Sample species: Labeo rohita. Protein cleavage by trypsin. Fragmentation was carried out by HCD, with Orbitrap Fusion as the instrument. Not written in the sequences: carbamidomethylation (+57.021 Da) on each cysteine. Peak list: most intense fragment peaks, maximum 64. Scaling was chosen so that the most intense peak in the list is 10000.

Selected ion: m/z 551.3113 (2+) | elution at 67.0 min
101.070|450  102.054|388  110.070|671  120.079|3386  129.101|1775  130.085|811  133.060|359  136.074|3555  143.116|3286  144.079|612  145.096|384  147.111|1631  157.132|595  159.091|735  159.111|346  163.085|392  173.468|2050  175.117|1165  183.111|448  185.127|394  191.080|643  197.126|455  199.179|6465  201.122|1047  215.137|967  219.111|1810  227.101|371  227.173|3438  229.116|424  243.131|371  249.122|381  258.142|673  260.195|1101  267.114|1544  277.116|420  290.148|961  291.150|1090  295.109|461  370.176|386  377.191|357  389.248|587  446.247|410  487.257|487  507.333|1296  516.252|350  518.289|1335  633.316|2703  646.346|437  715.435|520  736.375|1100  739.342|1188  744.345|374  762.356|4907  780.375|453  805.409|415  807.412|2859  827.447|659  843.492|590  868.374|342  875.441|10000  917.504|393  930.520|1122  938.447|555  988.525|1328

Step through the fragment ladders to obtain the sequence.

Taking the precursor at m/z 551.3113 with its charge of 2+, we get a neutral mass of 1100.608 Da.

The y-ion series, read from the C-terminus, with a start of 19.018 (water plus a proton):
y1 175.117: +156.099 = R
y3 389.248: +214.131 = possibly L/I + T (order not shown)
y4 518.289: +129.041 = E
y5 633.316: +115.027 = D
y6 762.356: +129.040 = E
y7 875.441: +113.085 = L/I
y8 988.525: +113.084 = L/I
From the last y ion to the whole peptide (MH+): 113.09 = L/I

Putting the steps together: LLLEDE[214.131]R. This is not a full sequence. Any L could be I.

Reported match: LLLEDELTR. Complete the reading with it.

- LT: calculated 214.132, observed 214.131
Calculated mass 1100.608 Da; observed 1100.608 Da.

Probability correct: 99%
Interpreted peaks:
102.054 → imm(E)
175.117 → y1
199.179 → a2
227.173 → b2
389.248 → y3
518.289 → y4
633.316 → y5
744.345 → y6-H2O
762.356 → y6
875.441 → y7
988.525 → y8